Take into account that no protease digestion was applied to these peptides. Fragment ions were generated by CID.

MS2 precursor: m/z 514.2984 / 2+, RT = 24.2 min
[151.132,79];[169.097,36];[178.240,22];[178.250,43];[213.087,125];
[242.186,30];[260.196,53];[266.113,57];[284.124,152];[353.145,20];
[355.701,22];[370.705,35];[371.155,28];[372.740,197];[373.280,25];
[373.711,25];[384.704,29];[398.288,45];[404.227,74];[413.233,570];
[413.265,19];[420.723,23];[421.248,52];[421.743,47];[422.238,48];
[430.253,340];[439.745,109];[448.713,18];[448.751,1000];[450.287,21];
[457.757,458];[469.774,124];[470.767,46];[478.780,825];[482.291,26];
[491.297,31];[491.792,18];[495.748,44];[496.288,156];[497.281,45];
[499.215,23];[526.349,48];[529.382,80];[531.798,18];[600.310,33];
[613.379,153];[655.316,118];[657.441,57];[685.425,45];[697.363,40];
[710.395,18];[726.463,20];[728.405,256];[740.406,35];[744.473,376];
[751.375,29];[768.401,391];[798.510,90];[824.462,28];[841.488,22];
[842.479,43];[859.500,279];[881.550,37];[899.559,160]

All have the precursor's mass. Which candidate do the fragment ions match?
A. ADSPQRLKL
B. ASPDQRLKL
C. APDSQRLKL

C.

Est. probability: 99%
Ions assigned: 169.097 b2 | 213.087 internal-PD | 242.186 y2-H2O | 260.196 y2 | 266.113 b3-H2O | 284.124 b3 | 353.145 b4-H2O | 371.155 b4 | 372.740 y6²⁺ | 373.280 y3 | 384.704 b7²⁺ | 398.288 internal-RLK | 421.248 y7-H2O²⁺ | 421.743 y7-NH3²⁺ | 430.253 y7²⁺ | 439.745 b8-H2O²⁺ | 448.751 b8²⁺ | 469.774 y8-H2O²⁺ | 478.780 y8²⁺ | 499.215 b5 | 526.349 internal-QRLK | 529.382 y4 | 655.316 b6 | 657.441 y5 | 697.363 internal-PDSQRL | 726.463 y6-H2O | 740.406 a7 | 744.473 y6 | 751.375 b7-NH3 | 768.401 b7 | 841.488 y7-H2O | 842.479 y7-NH3 | 859.500 y7